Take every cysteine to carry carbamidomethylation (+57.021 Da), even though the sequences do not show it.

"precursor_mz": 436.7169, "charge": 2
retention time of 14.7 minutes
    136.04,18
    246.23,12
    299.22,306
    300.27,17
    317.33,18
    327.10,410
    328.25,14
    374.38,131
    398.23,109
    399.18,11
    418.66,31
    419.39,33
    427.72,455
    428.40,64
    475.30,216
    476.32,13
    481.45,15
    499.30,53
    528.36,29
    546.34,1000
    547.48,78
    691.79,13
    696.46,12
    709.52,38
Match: YYATGAAR
Probability correct: 99%
Close rivals: nothing close
Modified residues: none
Chemical formula: C39H57N11O12
Calculated monoisotopic mass: 871.4188 Da
Error: +0.5 ppm
Intensity explained: 92%
Bonds covered: 5 of 7
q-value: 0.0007
Precursor neutral mass: 871.419 Da
Ions assigned: 546.34: y_6; 427.72: prec-H2O²⁺; 327.10: b_2; 299.22: a_2; 475.30: y_5; 374.38: y_4; 398.23: b_3; 547.48: y_6 M+1; 499.30: b_4; 709.52: y_7; 528.36: y_6-H2O; 476.32: y_5 M+1; 246.23: y_2; 399.18: b_3 M+1

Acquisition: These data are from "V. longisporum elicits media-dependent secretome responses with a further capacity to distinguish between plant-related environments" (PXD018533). The sample under study is from Verticillium longisporum. Conditions of this sample: strain: Vl43; material: culture supernatant (exoproteome); medium: simulated xylem medium; time: 4 days in test medium after 4 days pre-culture. The protease here was trypsin. Run on LTQ Orbitrap Velos, fragmented with CID. Fragments were measured at unit resolution, so match them within 0.5 m/z.